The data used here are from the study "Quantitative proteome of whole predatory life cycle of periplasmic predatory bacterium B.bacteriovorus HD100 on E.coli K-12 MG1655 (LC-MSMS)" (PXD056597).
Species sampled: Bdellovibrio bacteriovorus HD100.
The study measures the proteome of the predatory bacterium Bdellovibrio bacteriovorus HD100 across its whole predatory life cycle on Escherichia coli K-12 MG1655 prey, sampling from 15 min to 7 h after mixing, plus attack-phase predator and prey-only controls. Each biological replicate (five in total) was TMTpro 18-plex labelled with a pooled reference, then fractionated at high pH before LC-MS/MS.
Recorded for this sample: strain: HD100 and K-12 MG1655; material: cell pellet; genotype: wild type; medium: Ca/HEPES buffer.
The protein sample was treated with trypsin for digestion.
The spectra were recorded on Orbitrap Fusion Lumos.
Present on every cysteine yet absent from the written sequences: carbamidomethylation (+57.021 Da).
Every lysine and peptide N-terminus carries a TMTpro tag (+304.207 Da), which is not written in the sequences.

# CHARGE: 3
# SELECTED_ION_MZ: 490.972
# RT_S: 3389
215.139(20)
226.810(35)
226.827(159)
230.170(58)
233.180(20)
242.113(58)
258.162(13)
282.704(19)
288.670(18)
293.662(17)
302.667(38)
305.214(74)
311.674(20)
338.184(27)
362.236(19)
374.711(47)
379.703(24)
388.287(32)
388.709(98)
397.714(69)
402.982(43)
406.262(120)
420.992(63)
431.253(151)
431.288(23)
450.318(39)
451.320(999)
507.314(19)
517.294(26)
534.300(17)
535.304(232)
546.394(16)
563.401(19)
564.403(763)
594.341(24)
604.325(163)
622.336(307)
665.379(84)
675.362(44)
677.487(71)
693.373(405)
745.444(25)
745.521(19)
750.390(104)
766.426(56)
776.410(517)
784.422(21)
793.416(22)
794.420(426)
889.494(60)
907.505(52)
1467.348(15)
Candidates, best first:
1) TESATILK | 99%
Formula: C53[13C]14H117N11[15N]4O20
Calculated monoisotopic mass: 1469.8950 Da
Cleavages seen: 7 of 7
Protein: CUB domain-containing protein (Bd1137, Q6MNU6)
Residues: 124-131
Neutral mass: 1469.894 Da
Residues the ladder does not order: none
Explained peaks: 451.320: y1, 564.403: y2, 776.410: b5-18, 794.420: b5, 693.373: b4, 622.336: b3, 535.304: b2, 604.325: b3-18, 406.262: b1, 665.379: a4, 305.214: tag ion, 677.487: y3, 889.494: b6-18, 766.426: a5, 907.505: b6, 675.362: b4-18, 517.294: b2-18, 594.341: a3, 215.139: int TI, 282.704: y2^2, 507.314: a2, 546.394: y2-18